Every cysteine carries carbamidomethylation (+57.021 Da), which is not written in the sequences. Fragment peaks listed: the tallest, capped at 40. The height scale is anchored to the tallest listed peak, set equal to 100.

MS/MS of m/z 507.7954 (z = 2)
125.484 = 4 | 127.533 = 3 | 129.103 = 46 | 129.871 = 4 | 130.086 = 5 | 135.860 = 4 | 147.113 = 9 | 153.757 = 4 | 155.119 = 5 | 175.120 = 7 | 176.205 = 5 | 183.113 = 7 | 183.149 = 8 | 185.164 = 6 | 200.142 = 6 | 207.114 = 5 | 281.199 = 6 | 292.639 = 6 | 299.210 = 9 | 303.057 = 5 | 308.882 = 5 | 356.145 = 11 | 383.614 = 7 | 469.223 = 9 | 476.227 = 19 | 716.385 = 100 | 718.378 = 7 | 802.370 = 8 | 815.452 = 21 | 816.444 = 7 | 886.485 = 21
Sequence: KAVPEEITK
Assignment confidence: 95%
PTMs: none
Formula: C45H79N11O15
Monoisotopic mass: 1013.5757 Da
Share of listed intensity explained: 65%
Bonds covered: 4 of 8
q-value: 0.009
Observed mass: 1013.576 Da
Order taken from the database: P4-T8
Fragment matches:
129.103	y(1)-H2O
130.086	y(1)-NH3
147.113	y(1)
183.113	b(2)-NH3
200.142	b(2)
281.199	b(3)-H2O
299.210	b(3)
356.145	internal-PEE
716.385	y(6)
815.452	y(7)
886.485	y(8)

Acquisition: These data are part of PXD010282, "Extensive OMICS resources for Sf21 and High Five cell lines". Species in the dataset: Spodoptera frugiperda and Trichoplusia ni. The sample: strain: High Five; material: cells; extract: tryptic peptides, high pH reversed-phase prefractionated; method: MaxQuant Andromeda peak list, HCD FTMS. Digestion was done with trypsin. Multiply charged fragments may be listed at their singly charged m/z, since the data were charge-deconvoluted.